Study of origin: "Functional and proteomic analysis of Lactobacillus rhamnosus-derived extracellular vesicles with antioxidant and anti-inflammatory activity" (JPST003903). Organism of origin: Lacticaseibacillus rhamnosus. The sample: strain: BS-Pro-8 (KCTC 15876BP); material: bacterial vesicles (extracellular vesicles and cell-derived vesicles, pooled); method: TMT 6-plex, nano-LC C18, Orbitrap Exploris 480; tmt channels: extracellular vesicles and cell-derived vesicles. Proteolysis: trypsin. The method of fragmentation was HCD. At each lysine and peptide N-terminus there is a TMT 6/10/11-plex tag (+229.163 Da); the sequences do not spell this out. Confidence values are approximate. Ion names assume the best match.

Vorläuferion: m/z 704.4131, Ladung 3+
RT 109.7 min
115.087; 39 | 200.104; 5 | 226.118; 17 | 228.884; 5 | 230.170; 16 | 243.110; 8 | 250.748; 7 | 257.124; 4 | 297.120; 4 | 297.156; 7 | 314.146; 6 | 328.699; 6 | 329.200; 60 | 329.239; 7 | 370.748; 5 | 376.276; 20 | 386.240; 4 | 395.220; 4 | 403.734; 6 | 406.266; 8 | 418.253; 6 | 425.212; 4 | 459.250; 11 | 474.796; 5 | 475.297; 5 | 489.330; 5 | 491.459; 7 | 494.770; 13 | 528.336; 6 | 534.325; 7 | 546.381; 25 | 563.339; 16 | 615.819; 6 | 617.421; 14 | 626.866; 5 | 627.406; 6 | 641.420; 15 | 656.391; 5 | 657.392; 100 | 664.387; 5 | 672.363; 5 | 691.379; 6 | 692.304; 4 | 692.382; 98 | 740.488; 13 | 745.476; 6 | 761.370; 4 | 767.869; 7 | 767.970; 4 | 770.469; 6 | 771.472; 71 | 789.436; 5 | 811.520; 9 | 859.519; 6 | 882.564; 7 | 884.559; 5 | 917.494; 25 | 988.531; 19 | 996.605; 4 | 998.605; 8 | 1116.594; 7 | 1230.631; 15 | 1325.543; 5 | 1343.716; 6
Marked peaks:
intact tag: 230.170
y1+: 376.276
b3+: 528.336
y3+: 546.381
y4+: 617.421
b4+: 641.420
b5+: 740.488
y5+: 745.476
b6+: 811.520
y6+: 859.519
b7+: 882.564
b8+: 996.605
Rank 1: ANLLVAANANANQAGLK
Certainty: strong
Mods: only the fixed ones | Molecular formula: C86[13C]8H161N25[15N]2O27 | Calculated mass: 2110.2264 Da | Share of listed intensity explained: 17% | Cleavages seen: 11 of 16 | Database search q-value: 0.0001 | Source protein: Alanine--tRNA ligase (alaS, A0AAP7FXY3) | Location: 817-833 | Protein's organism: Lacticaseibacillus rhamnosus | Measured neutral mass: 2110.217 Da | Order taken from the database: A1-L3, A9-A11, G15-L16